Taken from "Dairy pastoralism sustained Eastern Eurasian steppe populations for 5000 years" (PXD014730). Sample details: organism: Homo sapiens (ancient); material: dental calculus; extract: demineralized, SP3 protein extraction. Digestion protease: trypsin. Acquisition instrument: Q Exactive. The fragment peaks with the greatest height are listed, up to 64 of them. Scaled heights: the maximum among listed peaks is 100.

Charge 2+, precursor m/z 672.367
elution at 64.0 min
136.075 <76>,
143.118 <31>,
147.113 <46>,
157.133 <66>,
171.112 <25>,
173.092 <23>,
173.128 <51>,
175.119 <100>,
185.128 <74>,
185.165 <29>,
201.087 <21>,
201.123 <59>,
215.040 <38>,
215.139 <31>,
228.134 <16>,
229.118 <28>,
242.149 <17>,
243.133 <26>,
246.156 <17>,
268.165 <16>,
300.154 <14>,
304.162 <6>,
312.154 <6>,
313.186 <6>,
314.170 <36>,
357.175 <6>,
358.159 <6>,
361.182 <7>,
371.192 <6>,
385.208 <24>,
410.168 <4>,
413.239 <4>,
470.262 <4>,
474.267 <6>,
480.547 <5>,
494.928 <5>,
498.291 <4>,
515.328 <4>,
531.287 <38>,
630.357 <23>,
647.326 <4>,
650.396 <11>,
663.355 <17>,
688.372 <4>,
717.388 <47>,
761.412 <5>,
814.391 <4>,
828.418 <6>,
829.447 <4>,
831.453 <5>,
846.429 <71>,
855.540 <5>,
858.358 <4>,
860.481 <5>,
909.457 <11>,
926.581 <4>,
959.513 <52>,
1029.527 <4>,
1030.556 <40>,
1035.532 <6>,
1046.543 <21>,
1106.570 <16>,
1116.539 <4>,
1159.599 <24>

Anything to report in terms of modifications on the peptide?
No, there is none to report.

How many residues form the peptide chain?
Number of residues: 13.

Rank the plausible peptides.
ALEALESVGLADR [90%]

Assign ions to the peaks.
143.118 int(GL-28) | 157.133 a2 | 171.112 int(GL) | 173.092 int(EA-28) | 175.119 y1 | 185.128 b2 | 201.087 int(EA) | 215.139 int(LE-28) | 242.149 int(GLA) | 243.133 int(LE) | 300.154 int(LAD) | 314.170 b3 | 357.175 int(GLAD) | 361.182 y3 | 385.208 b4 | 474.267 y4 | 498.291 b5 | 531.287 y5 | 630.357 y6 | 663.355 parent-18^2 | 717.388 y7 | 828.418 y8-18 | 846.429 y8 | 959.513 y9 | 1030.556 y10 | 1159.599 y11

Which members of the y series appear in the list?
y1, y3, y4, y5, y6, y7, y8, y9, y10 and y11.

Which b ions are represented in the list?
b2, b3, b4 and b5.

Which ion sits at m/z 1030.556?
The peak at m/z 1030.556 is y10: the last 10 residues (ALESVGLADR), charge 1+.